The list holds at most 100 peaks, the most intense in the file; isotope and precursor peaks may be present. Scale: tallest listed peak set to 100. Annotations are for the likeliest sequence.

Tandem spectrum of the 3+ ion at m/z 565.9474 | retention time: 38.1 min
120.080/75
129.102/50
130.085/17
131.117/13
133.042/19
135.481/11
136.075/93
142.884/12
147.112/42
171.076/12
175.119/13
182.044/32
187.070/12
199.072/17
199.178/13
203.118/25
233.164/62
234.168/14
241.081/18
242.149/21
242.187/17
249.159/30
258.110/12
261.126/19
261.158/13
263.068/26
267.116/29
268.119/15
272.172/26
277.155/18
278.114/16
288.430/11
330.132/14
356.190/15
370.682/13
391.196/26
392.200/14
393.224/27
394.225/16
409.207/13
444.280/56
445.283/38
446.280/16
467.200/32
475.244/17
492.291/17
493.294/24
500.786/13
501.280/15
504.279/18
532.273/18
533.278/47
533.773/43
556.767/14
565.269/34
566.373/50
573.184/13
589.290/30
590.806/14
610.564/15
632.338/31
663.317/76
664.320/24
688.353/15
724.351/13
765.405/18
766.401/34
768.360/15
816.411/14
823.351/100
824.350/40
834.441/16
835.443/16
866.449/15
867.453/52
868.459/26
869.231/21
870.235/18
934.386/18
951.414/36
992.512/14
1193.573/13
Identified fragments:
| m/z | ion |
|---|---|
| 175.119 | y1 +R |
| 272.172 | y2 +P |
| 663.317 | y6 |
| 823.351 | y7 +C[Carbamidomethyl] |
| 951.414 | y8 +Q |
| 277.155 | b2 +IY |
| 391.196 | b3 +N |
| 504.279 | b4 +L |
| 632.338 | b5 +Q |
| 934.386 | y8-NH3 |
| 249.159 | a2 |
| 356.190 | int(NLQ) |
| 133.042 | Imm-C(cam) |
| 136.075 | Imm-Y |
| 392.200 | b3 iso1 |
| 664.320 | y6 iso1 |
| 824.350 | y7 iso1 |
Ranked matches:
  IYNLQIQC[Carbamidomethyl]GGNYPR, probability 0.99
PTMs: carbamidomethylation on C8; Molecular formula: C74H114N22O22S; Calculated monoisotopic mass: 1694.8199 Da; Explained intensity: 29%; Protein: Ubiquitin-conjugating enzyme E2 variant 1 (uev-1, O45495); Position in protein: 57-70; Protein's organism: Caenorhabditis elegans; Observed mass: 1694.820 Da; Order not fixed by the main ion series: I1-Y2, G9-Y12

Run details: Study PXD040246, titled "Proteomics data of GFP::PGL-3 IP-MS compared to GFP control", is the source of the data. Sample: Caenorhabditis elegans. Conditions of this sample: material: embryos; treatment: heat stress (26 °C); extract: GFP-Trap immunoprecipitation. Proteins were subjected to digestion with trypsin. Precursors were fragmented using HCD; instrument: Orbitrap Exploris 480.